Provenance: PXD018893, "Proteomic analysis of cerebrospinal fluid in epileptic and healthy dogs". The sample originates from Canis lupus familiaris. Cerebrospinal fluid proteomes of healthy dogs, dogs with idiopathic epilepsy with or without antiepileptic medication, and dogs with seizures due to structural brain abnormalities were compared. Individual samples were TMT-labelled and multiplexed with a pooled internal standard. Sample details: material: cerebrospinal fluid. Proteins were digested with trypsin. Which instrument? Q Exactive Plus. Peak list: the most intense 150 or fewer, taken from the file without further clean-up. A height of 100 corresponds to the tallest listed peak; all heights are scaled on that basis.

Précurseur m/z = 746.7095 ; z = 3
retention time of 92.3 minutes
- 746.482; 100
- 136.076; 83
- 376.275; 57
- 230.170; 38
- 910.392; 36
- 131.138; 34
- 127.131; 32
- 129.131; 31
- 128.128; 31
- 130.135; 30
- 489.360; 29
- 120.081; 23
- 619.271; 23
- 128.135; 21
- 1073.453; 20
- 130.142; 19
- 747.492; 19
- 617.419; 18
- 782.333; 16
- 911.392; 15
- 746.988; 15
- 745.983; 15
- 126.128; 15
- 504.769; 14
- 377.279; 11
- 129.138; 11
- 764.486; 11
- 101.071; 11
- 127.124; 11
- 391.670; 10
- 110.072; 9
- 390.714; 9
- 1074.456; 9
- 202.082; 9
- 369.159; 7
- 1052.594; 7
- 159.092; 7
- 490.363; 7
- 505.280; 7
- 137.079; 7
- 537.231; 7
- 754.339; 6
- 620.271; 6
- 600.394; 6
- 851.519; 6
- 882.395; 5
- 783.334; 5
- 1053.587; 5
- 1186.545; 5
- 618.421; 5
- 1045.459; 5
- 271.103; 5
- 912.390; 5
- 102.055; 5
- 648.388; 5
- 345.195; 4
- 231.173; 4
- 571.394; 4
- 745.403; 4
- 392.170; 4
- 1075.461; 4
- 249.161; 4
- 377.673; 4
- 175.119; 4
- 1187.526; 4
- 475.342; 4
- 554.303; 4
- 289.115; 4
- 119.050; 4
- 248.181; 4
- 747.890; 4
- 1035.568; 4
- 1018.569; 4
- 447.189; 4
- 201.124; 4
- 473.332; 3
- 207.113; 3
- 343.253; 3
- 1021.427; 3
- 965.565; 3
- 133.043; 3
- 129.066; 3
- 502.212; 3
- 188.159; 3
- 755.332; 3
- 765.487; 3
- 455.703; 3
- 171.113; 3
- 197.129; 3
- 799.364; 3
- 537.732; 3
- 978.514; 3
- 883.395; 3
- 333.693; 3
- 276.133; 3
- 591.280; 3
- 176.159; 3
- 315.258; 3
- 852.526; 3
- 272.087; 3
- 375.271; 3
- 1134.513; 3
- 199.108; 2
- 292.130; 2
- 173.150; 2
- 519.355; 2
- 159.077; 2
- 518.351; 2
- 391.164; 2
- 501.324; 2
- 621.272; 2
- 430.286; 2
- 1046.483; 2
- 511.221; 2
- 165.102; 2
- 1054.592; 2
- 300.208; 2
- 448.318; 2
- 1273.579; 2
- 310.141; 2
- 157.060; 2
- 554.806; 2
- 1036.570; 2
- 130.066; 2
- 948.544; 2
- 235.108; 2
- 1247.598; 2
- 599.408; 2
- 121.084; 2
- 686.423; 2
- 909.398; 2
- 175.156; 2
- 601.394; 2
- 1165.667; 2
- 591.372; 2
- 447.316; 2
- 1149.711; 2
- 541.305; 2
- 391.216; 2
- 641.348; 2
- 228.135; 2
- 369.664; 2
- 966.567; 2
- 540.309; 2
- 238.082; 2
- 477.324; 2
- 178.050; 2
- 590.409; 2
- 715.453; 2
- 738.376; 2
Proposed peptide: [TMT6plex]-DC[Carbamidomethyl]NYQYISNSFQIK[TMT6plex]
Estimated probability: 0.90
Chemical formula: C94[13C]8H154N22[15N]2O30S
Theoretical neutral mass: 2237.1192 Da
Error: -5.6 ppm
Explained intensity: 65%
Backbone bonds with an ion: 12 of 13
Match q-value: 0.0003
Residues the ladder does not order: C2-N3
Peaks accounted for:
imm Q	101.071
imm F	120.081
imm F isotope	121.084
tag reporter	126.128
tag reporter	127.124
tag reporter	127.131
tag reporter	128.128
tag reporter	128.135
tag reporter	129.131
tag reporter	129.138
tag reporter	130.135
tag reporter	130.142
tag reporter	131.138
imm C(cam)	133.043
imm Y	136.076
imm Y isotope	137.079
internal IS	201.124
internal SN	202.082
internal SF-CO	207.113
intact tag	230.170
intact tag isotope	231.173
internal SF	235.108
internal SNS-H2O	271.103
internal FQ	276.133
internal SNS	289.115
internal YQ	292.130
b1	345.195
y1	376.275
y1 isotope	377.279
y2	489.360
y2 isotope	490.363
a3	591.280
y3-H2O	599.408
y3-NH3	600.394
y3-NH3 isotope	601.394
y3	617.419
y3 isotope	618.421
b3	619.271
b3 isotope	620.271
b3 2nd isotope	621.272
a4	754.339
y4	764.486
y4 isotope	765.487
b4	782.333
b4 isotope	783.334
y5	851.519
y5 isotope	852.526
a5	882.395
a5 isotope	883.395
b5	910.392
b5 isotope	911.392
b5 2nd isotope	912.390
y6	965.565
y6 isotope	966.567
y7-NH3	1035.568
y7-NH3 isotope	1036.570
a6	1045.459
y7	1052.594
b6	1073.453
b6 isotope	1074.456
b6 2nd isotope	1075.461
y8	1165.667
b7	1186.545
b8	1273.579